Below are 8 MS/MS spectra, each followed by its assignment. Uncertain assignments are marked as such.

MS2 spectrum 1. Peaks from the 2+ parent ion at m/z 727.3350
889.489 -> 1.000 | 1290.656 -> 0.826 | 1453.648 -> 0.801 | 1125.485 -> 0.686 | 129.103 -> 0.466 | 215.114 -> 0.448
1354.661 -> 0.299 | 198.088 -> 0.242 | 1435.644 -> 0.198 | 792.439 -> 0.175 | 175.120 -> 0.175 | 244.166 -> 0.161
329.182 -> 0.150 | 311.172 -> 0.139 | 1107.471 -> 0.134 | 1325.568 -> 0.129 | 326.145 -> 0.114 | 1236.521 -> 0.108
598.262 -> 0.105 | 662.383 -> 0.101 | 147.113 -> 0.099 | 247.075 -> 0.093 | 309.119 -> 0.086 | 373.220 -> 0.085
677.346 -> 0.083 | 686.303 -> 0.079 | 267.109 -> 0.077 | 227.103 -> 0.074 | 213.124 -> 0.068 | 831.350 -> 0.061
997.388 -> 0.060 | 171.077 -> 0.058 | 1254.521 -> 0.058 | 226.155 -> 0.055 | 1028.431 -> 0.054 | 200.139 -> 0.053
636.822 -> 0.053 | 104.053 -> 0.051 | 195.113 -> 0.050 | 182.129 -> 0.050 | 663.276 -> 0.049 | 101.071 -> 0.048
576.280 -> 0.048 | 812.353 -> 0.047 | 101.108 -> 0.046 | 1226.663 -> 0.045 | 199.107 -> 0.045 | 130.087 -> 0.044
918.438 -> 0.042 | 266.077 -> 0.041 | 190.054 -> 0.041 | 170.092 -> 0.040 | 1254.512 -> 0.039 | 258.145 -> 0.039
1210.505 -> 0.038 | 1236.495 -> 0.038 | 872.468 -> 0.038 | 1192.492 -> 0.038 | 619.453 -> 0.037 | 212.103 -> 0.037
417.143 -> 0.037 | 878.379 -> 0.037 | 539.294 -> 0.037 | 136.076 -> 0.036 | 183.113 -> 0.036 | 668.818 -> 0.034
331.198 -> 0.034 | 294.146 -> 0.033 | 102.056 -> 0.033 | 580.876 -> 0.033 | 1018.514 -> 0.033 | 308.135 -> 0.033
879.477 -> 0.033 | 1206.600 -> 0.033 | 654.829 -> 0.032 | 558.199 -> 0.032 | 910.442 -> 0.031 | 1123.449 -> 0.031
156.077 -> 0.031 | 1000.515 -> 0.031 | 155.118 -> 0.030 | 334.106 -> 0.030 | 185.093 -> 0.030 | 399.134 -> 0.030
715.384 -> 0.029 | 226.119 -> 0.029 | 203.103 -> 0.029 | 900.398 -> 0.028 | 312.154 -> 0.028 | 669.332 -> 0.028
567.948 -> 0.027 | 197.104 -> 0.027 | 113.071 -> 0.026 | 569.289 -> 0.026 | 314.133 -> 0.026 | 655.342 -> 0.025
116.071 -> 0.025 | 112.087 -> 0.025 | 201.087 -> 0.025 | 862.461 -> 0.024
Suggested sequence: KAEPSEVDMNSPK and a sodium ion in place of a proton (+21.982 Da), position not fixed by the fragments (confidence 90%)
Marked peaks:
- a1, 101.108
- Imm-E, 102.056
- Imm-M, 104.053
- y1-H2O, 129.103
- y1-NH3, 130.087
- y1, 147.113
- b2-H2O, 182.129
- b2-NH3, 183.113
- b2, 200.139
- y2-H2O, 226.155
- y2, 244.166
- b3-H2O, 311.172
- b3-NH3, 312.154
- int EPS, 314.133
- b3, 329.182
- y3, 331.198
- y5, 576.280
- y12++, 663.276
- y7, 812.353
- b8, 878.379
- y9, 1028.431
- y10-H2O, 1107.471
- y10, 1125.485
- b11-H2O, 1192.492
- b11, 1210.505
- y11-H2O, 1236.521
- y11, 1254.521
- y12, 1325.568

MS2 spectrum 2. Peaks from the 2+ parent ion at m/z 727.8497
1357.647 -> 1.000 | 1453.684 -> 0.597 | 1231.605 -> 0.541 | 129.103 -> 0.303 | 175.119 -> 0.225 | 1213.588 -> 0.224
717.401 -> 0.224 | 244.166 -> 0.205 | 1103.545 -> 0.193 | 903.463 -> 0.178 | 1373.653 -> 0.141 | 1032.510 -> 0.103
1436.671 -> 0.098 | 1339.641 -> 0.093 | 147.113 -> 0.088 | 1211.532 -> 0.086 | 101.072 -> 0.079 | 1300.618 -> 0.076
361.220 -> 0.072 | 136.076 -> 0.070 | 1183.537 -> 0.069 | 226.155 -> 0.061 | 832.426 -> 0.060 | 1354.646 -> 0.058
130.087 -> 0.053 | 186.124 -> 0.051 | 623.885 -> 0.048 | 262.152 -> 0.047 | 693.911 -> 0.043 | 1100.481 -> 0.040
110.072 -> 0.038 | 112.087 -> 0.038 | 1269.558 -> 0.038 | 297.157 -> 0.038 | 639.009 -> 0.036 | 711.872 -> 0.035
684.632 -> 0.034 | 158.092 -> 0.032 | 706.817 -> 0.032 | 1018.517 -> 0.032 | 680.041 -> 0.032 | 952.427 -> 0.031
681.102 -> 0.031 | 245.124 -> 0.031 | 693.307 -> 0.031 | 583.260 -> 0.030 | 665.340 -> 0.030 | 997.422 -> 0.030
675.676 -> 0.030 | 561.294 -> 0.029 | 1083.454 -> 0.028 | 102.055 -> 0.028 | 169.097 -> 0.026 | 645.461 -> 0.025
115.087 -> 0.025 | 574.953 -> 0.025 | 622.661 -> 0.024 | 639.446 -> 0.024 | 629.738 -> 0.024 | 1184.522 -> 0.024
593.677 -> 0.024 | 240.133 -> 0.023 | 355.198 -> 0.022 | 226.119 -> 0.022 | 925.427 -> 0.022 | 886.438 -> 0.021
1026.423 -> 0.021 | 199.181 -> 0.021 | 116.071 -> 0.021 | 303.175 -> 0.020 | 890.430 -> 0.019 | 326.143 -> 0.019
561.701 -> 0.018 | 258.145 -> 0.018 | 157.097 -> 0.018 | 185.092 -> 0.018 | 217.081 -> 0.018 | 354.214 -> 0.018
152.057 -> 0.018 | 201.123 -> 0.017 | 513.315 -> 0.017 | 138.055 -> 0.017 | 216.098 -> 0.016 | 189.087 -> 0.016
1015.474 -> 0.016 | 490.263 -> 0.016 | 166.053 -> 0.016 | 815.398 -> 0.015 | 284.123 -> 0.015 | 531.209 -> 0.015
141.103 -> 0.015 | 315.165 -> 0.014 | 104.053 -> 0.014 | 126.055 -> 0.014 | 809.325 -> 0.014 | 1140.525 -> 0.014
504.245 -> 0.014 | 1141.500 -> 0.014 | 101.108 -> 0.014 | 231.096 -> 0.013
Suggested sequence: GKENTDSVVMQPK with a sodium ion in place of a proton (+21.982 Da); the site is not settled (confidence 40%)
Marked peaks:
- Imm-Q, 101.072
- Imm-K, 101.108
- Imm-E, 102.055
- Imm-M, 104.053
- y1-H2O, 129.103
- y1-NH3, 130.087
- y1, 147.113
- b2-NH3, 169.097
- b2, 186.124
- y2-H2O, 226.155
- y2, 244.166
- b3-H2O, 297.157
- b3, 315.165
- y3-H2O, 354.214
- y3-NH3, 355.198
- y8, 925.427
- b9, 952.427
- b10, 1083.454
- y10, 1140.525
- a11, 1183.537
- b11, 1211.532
- y11, 1269.558

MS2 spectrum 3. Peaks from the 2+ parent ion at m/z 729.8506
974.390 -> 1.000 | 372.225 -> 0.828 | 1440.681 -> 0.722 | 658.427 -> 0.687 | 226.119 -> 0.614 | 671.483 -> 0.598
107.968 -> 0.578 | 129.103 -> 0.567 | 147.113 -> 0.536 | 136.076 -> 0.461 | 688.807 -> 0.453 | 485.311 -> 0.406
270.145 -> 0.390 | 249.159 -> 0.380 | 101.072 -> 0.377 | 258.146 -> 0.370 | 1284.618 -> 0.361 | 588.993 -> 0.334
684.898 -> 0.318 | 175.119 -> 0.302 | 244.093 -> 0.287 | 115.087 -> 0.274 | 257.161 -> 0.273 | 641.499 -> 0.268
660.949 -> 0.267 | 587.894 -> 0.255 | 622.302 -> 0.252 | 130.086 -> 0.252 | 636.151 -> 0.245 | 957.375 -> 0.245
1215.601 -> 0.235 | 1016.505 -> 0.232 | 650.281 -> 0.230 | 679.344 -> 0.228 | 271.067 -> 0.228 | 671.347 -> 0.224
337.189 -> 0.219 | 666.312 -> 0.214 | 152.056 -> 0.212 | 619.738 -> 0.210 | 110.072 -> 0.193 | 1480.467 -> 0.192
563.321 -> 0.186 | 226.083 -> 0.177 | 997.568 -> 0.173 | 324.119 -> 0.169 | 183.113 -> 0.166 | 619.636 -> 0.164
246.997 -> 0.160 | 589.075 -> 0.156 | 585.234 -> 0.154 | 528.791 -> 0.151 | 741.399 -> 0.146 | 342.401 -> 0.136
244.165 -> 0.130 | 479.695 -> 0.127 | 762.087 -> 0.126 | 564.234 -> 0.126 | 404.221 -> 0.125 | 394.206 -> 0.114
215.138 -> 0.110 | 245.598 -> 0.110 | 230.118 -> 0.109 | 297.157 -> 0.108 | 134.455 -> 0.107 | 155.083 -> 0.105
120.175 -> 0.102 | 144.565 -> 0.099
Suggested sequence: QDAQSLHGDIPQK, carrying a sodium ion in place of a proton (+21.982 Da) at an undetermined site (confidence 90%)
Marked peaks:
- a1, 101.072
- Imm-H, 110.072
- y1-H2O, 129.103
- y1-NH3, 130.086
- y1, 147.113
- b2-H2O, 226.083
- b2, 244.093
- y2-H2O, 257.161
- y2-NH3, 258.146
- y3, 372.225
- y4, 485.311
- y6, 679.344
- b9-NH3, 957.375
- b9, 974.390
- y9, 1016.505
- y11, 1215.601

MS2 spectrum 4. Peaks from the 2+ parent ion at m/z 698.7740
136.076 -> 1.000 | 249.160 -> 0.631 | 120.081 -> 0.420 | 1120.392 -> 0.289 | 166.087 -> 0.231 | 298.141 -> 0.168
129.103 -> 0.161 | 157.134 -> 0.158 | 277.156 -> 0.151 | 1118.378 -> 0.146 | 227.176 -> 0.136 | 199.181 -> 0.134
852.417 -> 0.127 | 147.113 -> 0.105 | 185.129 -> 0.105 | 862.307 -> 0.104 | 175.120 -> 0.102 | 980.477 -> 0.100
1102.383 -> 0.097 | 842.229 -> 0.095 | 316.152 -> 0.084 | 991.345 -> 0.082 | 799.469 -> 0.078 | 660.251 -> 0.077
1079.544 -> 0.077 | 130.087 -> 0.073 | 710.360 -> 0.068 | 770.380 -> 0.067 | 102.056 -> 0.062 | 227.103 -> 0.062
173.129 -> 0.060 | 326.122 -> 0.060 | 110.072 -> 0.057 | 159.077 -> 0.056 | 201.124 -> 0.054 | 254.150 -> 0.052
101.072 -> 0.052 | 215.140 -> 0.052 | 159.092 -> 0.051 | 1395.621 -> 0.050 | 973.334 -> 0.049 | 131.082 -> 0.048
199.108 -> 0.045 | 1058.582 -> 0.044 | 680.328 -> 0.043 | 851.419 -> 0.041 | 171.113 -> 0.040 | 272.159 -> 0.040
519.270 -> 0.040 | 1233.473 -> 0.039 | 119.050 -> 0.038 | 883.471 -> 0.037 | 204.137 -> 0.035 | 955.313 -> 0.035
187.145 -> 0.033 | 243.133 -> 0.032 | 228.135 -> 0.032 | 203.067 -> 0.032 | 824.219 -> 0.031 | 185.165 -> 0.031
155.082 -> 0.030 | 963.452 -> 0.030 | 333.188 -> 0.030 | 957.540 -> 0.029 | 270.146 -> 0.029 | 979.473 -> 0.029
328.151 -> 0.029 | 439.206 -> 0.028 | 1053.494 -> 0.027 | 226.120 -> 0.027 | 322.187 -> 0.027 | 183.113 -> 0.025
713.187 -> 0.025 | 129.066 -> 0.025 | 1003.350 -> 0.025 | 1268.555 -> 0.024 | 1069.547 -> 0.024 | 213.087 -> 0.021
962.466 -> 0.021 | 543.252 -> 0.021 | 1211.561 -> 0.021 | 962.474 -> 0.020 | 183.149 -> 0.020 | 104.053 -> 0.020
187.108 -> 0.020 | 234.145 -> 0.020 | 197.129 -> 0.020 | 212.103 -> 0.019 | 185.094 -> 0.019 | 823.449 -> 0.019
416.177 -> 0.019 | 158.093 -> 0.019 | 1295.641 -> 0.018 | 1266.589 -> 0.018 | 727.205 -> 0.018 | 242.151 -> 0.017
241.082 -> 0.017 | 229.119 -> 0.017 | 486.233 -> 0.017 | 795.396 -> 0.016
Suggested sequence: YLEESDEDDLF with a sodium ion in place of a proton (+21.982 Da); the site is not settled (confidence 90%)
Marked peaks:
- Imm-E, 102.056
- Imm-F, 120.081
- Imm-Y, 136.076
- y1, 166.087
- int SD, 203.067
- int LE-CO, 215.140
- int LE, 243.133
- a2, 249.160
- b2, 277.156
- y3, 416.177
- y5, 660.251
- y7, 862.307
- y8-H2O, 973.334
- y8, 991.345
- y9-H2O, 1102.383
- b9, 1118.378
- y9, 1120.392
- y10, 1233.473

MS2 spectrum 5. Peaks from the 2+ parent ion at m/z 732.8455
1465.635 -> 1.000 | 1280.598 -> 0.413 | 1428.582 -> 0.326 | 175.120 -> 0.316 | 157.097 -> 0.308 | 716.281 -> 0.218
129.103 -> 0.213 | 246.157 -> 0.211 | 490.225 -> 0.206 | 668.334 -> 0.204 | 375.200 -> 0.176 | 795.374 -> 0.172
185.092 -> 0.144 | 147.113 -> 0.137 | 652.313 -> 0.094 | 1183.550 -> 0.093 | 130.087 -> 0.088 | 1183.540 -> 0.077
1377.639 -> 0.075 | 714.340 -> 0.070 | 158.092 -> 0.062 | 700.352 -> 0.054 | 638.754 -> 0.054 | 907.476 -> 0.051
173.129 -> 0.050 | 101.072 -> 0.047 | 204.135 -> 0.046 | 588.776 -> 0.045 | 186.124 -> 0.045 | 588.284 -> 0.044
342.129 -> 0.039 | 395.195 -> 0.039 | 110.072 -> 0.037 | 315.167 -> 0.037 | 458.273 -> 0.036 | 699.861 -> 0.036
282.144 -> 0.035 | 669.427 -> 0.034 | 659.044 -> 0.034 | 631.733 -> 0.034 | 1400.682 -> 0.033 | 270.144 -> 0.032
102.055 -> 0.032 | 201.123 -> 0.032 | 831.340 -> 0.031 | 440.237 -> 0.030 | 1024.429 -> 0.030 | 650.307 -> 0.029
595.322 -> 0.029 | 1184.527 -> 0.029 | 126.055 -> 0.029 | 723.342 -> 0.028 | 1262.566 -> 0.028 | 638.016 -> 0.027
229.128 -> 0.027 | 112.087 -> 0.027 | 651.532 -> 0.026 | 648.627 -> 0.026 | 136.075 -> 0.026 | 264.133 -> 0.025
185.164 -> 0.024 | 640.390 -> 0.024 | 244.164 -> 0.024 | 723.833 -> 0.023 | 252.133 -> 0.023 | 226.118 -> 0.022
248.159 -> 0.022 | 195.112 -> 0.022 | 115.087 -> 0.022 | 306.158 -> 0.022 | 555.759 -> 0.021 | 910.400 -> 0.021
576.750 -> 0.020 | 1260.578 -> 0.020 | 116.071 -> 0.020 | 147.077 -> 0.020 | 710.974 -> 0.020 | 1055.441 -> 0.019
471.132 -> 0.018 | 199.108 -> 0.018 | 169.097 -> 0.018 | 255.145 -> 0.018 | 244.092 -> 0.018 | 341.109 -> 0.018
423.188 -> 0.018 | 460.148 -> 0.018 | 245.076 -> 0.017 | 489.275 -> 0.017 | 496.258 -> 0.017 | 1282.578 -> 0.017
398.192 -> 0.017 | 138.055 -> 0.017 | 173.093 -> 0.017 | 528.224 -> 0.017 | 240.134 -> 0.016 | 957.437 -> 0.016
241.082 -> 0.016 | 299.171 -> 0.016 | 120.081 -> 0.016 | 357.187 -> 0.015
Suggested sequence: SPPPESVDTPTSTK, carrying a sodium ion in place of a proton (+21.982 Da) at an undetermined site (confidence 90%)
Marked peaks:
- Imm-E, 102.055
- y1-H2O, 129.103
- y1-NH3, 130.087
- y1, 147.113
- a2, 157.097
- b2, 185.092
- y2, 248.159
- b3-H2O, 264.133
- b3, 282.144
- b5-H2O, 490.225
- p-H2O++, 723.833
- b8, 831.340
- y9, 957.437
- y11, 1183.550
- y12-H2O, 1262.566
- y12, 1280.598
- y13, 1377.639

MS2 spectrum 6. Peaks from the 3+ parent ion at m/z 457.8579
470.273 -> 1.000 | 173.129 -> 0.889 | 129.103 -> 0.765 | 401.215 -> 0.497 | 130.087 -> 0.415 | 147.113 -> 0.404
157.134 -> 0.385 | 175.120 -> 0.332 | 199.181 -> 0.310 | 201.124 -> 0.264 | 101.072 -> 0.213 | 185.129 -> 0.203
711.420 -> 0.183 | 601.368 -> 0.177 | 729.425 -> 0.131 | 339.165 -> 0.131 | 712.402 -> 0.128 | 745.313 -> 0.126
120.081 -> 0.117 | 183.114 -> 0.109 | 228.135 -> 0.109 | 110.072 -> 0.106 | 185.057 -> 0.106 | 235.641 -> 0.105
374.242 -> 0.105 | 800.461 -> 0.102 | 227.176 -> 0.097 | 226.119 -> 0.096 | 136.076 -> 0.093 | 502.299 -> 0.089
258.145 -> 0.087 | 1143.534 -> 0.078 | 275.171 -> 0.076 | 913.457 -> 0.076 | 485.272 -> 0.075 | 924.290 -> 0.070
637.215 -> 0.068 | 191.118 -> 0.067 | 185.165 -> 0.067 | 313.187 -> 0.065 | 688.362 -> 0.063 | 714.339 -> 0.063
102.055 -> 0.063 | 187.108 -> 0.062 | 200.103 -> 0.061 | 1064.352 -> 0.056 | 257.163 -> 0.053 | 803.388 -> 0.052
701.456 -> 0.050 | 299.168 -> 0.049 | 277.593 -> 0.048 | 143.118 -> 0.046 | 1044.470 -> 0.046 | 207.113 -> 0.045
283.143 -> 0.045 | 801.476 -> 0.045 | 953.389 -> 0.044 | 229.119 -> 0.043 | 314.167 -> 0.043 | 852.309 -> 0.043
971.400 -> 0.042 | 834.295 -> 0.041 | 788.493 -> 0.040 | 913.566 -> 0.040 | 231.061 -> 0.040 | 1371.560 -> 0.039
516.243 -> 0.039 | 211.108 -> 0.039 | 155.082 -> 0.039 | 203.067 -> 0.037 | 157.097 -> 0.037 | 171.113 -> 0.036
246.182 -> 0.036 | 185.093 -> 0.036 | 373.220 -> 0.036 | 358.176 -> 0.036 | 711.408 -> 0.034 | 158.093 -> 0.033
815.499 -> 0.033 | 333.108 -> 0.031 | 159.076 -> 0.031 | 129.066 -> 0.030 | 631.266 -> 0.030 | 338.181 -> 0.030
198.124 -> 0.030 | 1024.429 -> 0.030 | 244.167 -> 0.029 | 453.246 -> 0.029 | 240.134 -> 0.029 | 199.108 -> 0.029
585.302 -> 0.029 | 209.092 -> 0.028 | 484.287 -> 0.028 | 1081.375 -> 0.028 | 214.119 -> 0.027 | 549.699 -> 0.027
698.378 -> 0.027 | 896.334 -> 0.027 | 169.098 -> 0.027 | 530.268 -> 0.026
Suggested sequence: DDVAPESGDTTVK + a calcium ion in place of two protons (+37.947 Da) (site open) (confidence 40%)
Marked peaks:
- Imm-E, 102.055
- y1-H2O, 129.103
- y1-NH3, 130.087
- y1, 147.113
- a2, 203.067
- b2, 231.061
- y2, 246.182
- b9, 924.290
- y9-H2O, 953.389
- y9, 971.400
- y10-H2O, 1024.429
- p, 1371.560

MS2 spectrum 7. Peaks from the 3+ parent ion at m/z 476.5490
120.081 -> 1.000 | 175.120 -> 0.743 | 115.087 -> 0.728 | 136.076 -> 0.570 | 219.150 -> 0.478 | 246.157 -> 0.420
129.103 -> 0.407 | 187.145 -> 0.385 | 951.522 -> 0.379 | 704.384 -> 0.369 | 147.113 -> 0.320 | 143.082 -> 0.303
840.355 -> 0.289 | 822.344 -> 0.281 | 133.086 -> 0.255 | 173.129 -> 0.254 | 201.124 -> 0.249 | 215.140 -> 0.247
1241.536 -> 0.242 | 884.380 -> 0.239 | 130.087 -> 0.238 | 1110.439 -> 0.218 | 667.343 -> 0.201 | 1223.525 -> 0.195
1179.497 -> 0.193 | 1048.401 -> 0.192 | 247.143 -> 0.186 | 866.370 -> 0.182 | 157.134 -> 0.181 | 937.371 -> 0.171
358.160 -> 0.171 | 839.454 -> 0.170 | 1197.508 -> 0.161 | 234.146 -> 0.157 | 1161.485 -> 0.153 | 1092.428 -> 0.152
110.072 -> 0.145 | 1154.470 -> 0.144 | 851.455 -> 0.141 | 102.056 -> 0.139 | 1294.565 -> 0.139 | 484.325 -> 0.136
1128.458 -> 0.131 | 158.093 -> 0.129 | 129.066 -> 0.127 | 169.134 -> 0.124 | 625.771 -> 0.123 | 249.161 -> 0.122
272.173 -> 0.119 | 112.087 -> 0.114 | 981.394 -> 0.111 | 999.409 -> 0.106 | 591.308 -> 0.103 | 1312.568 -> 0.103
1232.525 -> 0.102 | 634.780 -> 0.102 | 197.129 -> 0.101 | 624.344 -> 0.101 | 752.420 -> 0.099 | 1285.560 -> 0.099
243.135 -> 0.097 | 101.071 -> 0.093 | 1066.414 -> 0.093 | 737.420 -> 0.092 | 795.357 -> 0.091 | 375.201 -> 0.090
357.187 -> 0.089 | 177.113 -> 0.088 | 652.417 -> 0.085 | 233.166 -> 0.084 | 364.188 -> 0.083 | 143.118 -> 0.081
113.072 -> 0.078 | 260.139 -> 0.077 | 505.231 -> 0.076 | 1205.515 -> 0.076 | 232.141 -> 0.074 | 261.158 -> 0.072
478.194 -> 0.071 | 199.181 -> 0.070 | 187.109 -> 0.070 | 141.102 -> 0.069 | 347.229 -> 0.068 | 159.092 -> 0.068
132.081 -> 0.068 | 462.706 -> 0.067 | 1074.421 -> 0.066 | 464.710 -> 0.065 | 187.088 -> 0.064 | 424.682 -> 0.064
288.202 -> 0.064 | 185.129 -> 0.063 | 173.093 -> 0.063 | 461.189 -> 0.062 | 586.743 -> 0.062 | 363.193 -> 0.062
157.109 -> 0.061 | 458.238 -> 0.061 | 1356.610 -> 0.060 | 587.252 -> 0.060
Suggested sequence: AALEDTLAETEAR plus a calcium ion in place of two protons (+37.947 Da), site not determined (confidence 90%)
Marked peaks:
- Imm-E, 102.056
- Imm-R-NH3, 112.087
- a2, 115.087
- b2, 143.082
- y1-H2O, 157.109
- y1-NH3, 158.093
- y1, 175.120
- y2, 246.157
- y3-H2O, 357.187
- y3, 375.201
- y4-H2O, 458.238
- y8++, 464.710
- y10++, 586.743
- y10-H2O, 1154.470
- y11, 1285.560
- y12, 1356.610

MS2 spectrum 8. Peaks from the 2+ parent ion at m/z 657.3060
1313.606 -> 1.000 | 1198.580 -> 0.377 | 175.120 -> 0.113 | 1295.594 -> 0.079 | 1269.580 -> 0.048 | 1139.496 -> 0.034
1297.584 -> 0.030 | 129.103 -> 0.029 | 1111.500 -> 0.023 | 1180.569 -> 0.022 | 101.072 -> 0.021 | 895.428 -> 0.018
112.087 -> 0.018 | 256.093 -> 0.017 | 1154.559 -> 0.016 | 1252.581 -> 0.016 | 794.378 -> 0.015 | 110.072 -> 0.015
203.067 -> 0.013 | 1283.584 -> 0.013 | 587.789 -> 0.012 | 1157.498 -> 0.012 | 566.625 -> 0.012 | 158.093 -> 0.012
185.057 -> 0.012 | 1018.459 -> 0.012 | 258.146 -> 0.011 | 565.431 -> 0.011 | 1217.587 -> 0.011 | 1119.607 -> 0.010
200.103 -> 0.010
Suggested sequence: no confident match

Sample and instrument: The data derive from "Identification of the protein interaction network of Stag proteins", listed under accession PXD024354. The biological material was derived from Homo sapiens. The study maps chromatin-bound STAG1 (SA1) interaction partners in HCT116 cells with and without acute auxin-induced RAD21 (cohesin) degradation. SA1 immunoprecipitations from untreated, auxin-treated, control siRNA and SA1 siRNA cells, plus IgG mock pulldowns, were compared by label-free quantification in three biological replicates. Proteolysis was carried out with trypsin. Data were collected on Q Exactive. Processing: isotope clusters collapsed and converted to charge 1; other peaks left as measured.